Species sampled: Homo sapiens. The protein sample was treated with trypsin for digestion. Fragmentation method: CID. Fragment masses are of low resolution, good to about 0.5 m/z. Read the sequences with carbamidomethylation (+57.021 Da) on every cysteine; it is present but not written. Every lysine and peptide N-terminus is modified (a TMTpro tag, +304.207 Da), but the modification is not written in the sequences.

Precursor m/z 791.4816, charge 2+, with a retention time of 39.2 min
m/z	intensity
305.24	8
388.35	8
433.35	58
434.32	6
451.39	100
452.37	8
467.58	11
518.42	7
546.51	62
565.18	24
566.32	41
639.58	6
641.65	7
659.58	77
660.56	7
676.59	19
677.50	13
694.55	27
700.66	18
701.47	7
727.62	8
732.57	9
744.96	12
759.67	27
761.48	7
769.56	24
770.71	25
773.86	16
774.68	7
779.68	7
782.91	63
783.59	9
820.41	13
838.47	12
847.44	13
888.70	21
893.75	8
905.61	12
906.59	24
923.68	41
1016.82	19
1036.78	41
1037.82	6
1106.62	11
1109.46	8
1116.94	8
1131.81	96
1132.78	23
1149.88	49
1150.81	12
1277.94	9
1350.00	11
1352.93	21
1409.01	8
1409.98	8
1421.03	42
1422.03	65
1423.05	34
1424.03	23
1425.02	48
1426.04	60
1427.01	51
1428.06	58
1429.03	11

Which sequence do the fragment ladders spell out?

Precursor m/z 791.4816 at 2+ works out to 1580.949 Da neutral mass.

Take water plus a proton (19.018) as the start and read the y series from the C-terminus:
y1 451.39: +432.37 = K(+304.21)
y3 694.55: +243.16 = a gap that may be D + Q, or E + N, or G + W, or R + S (this step gives no order)
y5 923.68: +229.13 = a gap that may be D + N, or Q + T (this step gives no order)
y6 1036.78: +113.10 = L/I
y7 1149.88: +113.10 = L/I
End of the y ladder to MH+: 432.08 = Q with the terminal +304.21

The b series is read from the N-terminus and starts from a proton (1.007):
b1 433.35: +432.34 = Q with the terminal +304.21
b2 546.51: +113.16 = L/I
b3 659.58: +113.07 = L/I
b5 888.70: +229.12 = a gap that may be D + N, or Q + T (this step gives no order)
b6 1016.82: +128.12 = Q
b7 1131.81: +114.99 = D
From: last b ion; to: whole peptide (MH+ - H2O); difference: 432.14 = K(+304.21)

The steps fix QLL<gap 229.12>QDK, where a mass stands for residues that they leave open. Any L could be I.

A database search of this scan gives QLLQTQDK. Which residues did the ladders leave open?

The gap of 229.12 is QT, calculated 229.106.
Calculated mass 1580.938 Da; observed 1580.949 Da.

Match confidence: secure
Peak labels: 451.39 -> y1; 1131.81 -> b7; 659.58 -> b3; 782.91 -> precursor-H2O 2+; 546.51 -> b2; 433.35 -> b1; 1149.88 -> y7; 1036.78 -> y6; 923.68 -> y5; 694.55 -> y3; 759.67 -> a4; 769.56 -> b4-H2O; 906.59 -> y5-NH3; 888.70 -> b5; 676.59 -> y3-H2O; 1016.82 -> b6; 905.61 -> y5-H2O; 1150.81 -> y7 isotope; 452.37 -> y1 isotope; 660.56 -> b3 isotope; 518.42 -> a2; 641.65 -> b3-H2O; 1037.82 -> y6 isotope; 434.32 -> b1 isotope